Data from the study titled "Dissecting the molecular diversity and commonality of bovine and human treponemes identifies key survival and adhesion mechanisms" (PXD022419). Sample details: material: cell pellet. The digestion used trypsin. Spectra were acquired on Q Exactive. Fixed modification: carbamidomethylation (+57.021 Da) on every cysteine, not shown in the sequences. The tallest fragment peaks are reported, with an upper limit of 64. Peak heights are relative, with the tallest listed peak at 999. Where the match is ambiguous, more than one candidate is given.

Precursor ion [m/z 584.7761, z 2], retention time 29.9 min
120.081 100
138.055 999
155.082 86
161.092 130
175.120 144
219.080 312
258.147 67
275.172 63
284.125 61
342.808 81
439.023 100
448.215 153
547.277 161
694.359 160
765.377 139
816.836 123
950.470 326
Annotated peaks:
175.120: y1 +R
448.215: y4 +ASD
547.277: y5 +V
694.359: y6 +F
765.377: y7 +A
950.470: y9 +AN
219.080: b2 +AM(ox)
155.082: b2-CH4SO
258.147: VAS internal
120.081: imm. F
Matches:
1. AM(ox)ANAFVASDR [firm, 99%]
PTMs: oxidation on M2
Calculated monoisotopic mass: 1167.5343 Da
Mass error: +2.9 ppm
Bond coverage: 6 of 10
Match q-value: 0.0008
Protein match: ZinT domain-containing protein (HMPREF9195_01263, A0AA87NM68)